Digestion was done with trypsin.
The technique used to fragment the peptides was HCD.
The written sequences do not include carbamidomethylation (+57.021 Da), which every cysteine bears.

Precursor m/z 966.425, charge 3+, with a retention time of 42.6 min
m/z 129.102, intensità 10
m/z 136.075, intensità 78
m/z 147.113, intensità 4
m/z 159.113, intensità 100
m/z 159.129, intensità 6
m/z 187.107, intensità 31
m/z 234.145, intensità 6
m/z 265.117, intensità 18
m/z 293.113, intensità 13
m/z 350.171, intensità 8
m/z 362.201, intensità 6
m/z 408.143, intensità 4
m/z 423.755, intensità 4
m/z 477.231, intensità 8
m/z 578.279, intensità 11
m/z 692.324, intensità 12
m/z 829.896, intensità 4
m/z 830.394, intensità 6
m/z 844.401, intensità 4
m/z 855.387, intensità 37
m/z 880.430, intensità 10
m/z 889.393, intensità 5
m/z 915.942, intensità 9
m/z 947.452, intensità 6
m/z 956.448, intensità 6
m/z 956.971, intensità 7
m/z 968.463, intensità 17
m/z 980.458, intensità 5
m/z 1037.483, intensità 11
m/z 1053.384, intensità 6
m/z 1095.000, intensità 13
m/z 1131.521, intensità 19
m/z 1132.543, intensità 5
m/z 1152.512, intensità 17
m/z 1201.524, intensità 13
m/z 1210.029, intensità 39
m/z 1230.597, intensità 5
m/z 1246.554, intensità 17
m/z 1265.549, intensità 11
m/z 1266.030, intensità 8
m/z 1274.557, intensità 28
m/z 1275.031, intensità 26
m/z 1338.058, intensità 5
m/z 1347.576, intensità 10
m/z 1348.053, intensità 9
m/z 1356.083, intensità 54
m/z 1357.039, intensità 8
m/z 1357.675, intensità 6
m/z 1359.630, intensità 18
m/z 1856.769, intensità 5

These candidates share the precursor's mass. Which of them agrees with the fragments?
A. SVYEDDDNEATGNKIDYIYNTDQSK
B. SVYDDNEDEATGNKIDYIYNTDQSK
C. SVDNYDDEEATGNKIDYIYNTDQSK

It is A, SVYEDDDNEATGNKIDYIYNTDQSK. Count of matched b and y ions: 23 for A, 19 for B and 17 for C.

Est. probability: 0.99
What each peak is: y1-H2O = 129.102, immonium Y = 136.075, y1 = 147.113, a2 = 159.113, b2 = 187.107, y2 = 234.145, YE-CO internal = 265.117, YE internal = 293.113, b3 = 350.171, y3 = 362.201, y4 = 477.231, y5 = 578.279, y6 = 692.324, y14++ = 829.896, y14++ M+1 = 830.394, y7 = 855.387, y15++ = 880.430, y16++ = 915.942, y8 = 968.463, y17++ = 980.458, y18++ = 1037.483, y19++ = 1095.000, y9 = 1131.521, y20++ = 1152.512, y21-NH3++ = 1201.524, y21++ = 1210.029, y10 = 1246.554, y22-H2O++ = 1265.549, y22-NH3++ = 1266.030, y22++ = 1274.557, y23-NH3++ = 1347.576, y23++ = 1356.083, y11 = 1359.630